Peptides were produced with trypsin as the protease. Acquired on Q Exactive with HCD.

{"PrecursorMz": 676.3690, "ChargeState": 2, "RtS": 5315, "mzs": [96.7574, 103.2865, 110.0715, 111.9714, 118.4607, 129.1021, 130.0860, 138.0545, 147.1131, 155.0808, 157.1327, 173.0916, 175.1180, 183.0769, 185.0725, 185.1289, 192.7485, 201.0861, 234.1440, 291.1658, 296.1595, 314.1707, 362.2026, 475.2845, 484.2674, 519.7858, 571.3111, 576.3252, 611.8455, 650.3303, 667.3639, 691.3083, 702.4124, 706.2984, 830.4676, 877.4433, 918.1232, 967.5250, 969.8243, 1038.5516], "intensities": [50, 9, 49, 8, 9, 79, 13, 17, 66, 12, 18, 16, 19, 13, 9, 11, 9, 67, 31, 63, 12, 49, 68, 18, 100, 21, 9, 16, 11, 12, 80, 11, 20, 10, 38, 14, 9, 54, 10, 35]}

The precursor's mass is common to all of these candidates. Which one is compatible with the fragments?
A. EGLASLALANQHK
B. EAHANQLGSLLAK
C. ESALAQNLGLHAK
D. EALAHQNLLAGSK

Pick D, EALAHQNLLAGSK. Matches (b and y ions) = 3 for A, 4 for B, 2 for C and 17 for D.

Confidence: 0.99
What each peak is: {"110.07": "immonium H", "129.10": "y(1)-H2O", "130.09": "y(1)-NH3", "147.11": "y(1)", "157.13": "internal AL-CO", "173.09": "a(2)", "183.08": "b(2)-H2O", "185.13": "internal AL", "201.09": "b(2)", "234.14": "y(2)", "291.17": "y(3)", "296.16": "b(3)-H2O", "314.17": "b(3)", "362.20": "y(4)", "475.28": "y(5)", "484.27": "y(9)++", "519.79": "y(10)++", "576.33": "y(11)++", "611.85": "y(12)++", "650.33": "b(6)", "667.36": "prec-H2O++", "702.41": "y(7)", "830.47": "y(8)", "877.44": "b(8)", "967.53": "y(9)", "1038.55": "y(10)"}